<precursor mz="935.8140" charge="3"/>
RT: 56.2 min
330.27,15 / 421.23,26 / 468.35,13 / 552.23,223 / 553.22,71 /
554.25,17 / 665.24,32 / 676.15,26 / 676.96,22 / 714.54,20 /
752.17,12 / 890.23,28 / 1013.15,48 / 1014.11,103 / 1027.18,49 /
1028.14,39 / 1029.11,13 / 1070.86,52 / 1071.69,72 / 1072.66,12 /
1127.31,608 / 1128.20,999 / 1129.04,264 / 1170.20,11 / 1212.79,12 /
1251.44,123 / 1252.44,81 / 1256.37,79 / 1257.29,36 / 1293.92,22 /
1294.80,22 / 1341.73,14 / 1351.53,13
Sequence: (+304.21)-YGPM(+15.99)EEPQVIEK(+304.21)DLPC(+57.02)YL
Chance of being right: 0.99
Elemental formula: C112[13C]14H197N27[15N]2O38S2; Calculated mass: 2804.4226 Da; Explained intensity: 38%; Bond coverage: 5 of 17; Order not shown by the fragments: Y1-E6, P7-V9, I10-D13, P15-C16, Y17-L18
Fragment matches:
y4 552.23
y4 isotope 553.22
y5 665.24
b9²⁺ 676.15
y12²⁺ 890.23
b6 1027.18
b6 isotope 1028.14
b13²⁺ 1070.86
b14²⁺ 1127.31
b16²⁺ 1256.37
b9 1351.53

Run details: The sample was taken from Rattus rattus. The sample was digested using trypsin. Instrument: LTQ Orbitrap Velos (fragmentation by CID). Fragments were measured at unit resolution, so match them within 0.5 m/z.